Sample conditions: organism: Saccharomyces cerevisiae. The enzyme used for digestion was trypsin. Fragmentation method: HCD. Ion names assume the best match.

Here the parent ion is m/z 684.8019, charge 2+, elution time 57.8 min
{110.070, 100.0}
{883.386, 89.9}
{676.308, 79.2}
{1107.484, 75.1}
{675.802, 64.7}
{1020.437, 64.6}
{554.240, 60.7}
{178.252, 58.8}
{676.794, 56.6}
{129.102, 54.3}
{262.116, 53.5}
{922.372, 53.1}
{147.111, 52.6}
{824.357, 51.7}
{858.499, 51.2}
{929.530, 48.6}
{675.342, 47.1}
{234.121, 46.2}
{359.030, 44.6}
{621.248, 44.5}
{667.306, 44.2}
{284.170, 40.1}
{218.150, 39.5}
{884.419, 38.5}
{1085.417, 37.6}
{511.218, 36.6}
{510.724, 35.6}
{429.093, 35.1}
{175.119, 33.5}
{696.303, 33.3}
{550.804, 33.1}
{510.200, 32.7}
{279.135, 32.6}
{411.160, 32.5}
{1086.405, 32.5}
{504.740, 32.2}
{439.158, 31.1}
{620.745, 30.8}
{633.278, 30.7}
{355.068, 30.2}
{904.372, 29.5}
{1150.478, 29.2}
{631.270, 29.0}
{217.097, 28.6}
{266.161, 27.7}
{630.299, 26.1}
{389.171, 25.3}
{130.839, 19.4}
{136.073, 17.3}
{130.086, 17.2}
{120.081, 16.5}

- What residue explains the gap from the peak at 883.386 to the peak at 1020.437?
  The spacing comes out at 137.051. That corresponds to histidine (H), residue mass 137.059.

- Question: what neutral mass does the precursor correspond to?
  1367.589 Da [(m/z − 1.00728) × 2].

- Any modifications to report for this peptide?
  Negative.

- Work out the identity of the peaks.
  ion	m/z
y1 +K	147.11
y2 +H	284.17
y7	883.39
y8 +H	1020.44
y8^2+	510.72
y9 +S	1107.48
y9^2+	554.24
b2 +NF	262.12
b8	922.37
b9 +Y	1085.42
y1-H2O	129.10
y1-NH3	130.09
a2	234.12
imm H	110.07
imm F	120.08
imm Y	136.07

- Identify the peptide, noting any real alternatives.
  - NFSHGSYEYHK	confident, 99%